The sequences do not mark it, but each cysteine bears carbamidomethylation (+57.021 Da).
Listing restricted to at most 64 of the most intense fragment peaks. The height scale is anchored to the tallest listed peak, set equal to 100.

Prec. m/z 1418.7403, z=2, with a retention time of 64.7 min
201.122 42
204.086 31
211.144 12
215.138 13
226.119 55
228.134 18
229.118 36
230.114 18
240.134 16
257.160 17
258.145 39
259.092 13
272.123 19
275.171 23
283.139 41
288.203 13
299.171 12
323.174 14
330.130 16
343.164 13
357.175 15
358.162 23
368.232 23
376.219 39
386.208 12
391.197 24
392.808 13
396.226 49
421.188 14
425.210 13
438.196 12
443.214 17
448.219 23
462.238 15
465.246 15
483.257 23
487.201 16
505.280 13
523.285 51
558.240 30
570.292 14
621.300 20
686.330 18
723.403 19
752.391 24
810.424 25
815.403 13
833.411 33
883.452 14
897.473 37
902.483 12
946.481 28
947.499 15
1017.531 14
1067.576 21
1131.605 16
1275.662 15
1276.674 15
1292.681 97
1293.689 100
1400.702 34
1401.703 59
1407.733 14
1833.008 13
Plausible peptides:
1) FKDLEEAIALNNSVPQGLSSSIFTQK (confidence 90%)
Modifications: none | Formula: C126H202N32O42 | Mass error: +0.2 ppm | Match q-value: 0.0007 | Precursor neutral mass: 2835.466 Da | Residues whose order the peaks leave open: F1-D3, L4-A7, L10-V14, P15-Q16, G17-L18, S21-I22, Q25-K26
Assignments:
y2-H2O	257.160
y2-NH3	258.145
y2	275.171
internal-PQG	283.139
internal-ALN	299.171
internal-EEA	330.130
internal-DLE	358.162
y3	376.219
b3	391.197
internal-PQGL	396.226
internal-LEEA	443.214
internal-PQGLS	483.257
internal-DLEE	487.201
y4-H2O	505.280
y4	523.285
y6	723.403
y7	810.424
b7-H2O	815.403
b7	833.411
y8	897.473
b8	946.481
b9	1017.531
y10	1067.576
y12-NH3	1275.662
y12-NH3 iso1	1276.674
y12	1292.681
y12 iso1	1293.689

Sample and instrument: Digestion protease: trypsin. Frag. method: HCD.